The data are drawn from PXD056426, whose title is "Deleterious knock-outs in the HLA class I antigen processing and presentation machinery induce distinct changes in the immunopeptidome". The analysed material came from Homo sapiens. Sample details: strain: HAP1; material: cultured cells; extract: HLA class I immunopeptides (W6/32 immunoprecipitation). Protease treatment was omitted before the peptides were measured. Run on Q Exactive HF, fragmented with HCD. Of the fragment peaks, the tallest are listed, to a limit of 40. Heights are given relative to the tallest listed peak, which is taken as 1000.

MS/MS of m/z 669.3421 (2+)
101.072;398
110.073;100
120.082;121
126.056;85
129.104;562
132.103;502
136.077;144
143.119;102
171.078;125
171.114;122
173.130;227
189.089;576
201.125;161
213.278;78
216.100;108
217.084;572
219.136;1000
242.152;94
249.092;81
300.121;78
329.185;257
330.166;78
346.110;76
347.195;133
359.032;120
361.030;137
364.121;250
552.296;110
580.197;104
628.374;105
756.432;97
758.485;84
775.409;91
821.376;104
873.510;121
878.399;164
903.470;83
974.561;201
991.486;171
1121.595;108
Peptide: SEM(+15.99)TDKLGLQSL 0.99
Modifications: oxidation on M3
Calculated monoisotopic mass: 1336.6544 Da
Precursor error: +11.4 ppm
Explained intensity: 73%
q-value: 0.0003
Protein match: ADP-ribosylation factor 4 (ARF4, P18085)
Precursor neutral mass: 1336.670 Da
Residues whose order the peaks leave open: S1-E2, K6-L7
Matched peaks: immonium Q at 101.072, y1 at 132.103, LG-28 internal at 143.119, LG internal at 171.114, a2 at 189.089, y2-18 at 201.125, QS internal at 216.100, b2 at 217.084, y2 at 219.136, LQ internal at 242.152, M(+15.99)T internal at 249.092, b3-64 at 300.121, y3-18 at 329.185, y3-17 at 330.166, b3-18 at 346.110, y3 at 347.195, b3 at 364.121, y10-18(2+) at 552.296, b5 at 580.197, y7 at 758.485, b7 at 821.376, y8 at 873.510, b8 at 878.399, y9 at 974.561, b9 at 991.486, y10 at 1121.595